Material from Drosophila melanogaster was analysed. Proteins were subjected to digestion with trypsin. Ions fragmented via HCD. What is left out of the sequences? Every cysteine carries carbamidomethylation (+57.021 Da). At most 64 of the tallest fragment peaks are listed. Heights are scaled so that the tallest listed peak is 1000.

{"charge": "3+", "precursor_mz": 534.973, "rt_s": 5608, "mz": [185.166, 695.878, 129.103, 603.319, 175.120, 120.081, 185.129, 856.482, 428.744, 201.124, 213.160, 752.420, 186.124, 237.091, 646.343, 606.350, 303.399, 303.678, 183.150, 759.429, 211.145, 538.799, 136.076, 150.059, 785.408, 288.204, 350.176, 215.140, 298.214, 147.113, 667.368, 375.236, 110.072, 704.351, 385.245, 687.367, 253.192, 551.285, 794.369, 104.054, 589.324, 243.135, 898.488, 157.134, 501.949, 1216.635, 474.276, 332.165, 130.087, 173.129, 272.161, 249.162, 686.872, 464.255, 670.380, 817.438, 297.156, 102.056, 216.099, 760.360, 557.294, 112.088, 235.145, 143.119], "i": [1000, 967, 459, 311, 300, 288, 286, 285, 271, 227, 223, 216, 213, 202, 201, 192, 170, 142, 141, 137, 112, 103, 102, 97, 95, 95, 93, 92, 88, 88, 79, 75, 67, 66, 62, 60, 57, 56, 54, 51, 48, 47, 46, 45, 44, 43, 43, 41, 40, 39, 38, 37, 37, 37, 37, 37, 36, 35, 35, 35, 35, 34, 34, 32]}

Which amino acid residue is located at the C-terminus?
R, that is, arginine.

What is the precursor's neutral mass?
Using (m/z − 1.00728) × 3, the mass is 1601.897 Da.

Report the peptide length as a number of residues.
13 amino acid residues.

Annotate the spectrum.
185.166 = a2, 695.878 = y11++, 603.319 = y9++, 175.120 = y1, 120.081 = Imm-F, 213.160 = b2, 752.420 = y12++, 186.124 = GK internal, 606.350 = y4, 303.678 = y4++, 538.799 = y8++, 215.140 = EL-CO internal, 667.368 = y10++, 704.351 = y5-NH3, 687.367 = y11-NH3++, 589.324 = y4-NH3, 243.135 = EL internal, 501.949 = y12+++, 474.276 = y7++, 686.872 = y11-H2O++, 464.255 = y11+++, 817.438 = y6-NH3, 102.056 = Imm-E, 112.088 = Imm-R-NH3

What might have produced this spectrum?
VLGKEELLDQFRR
Certainty: 0.99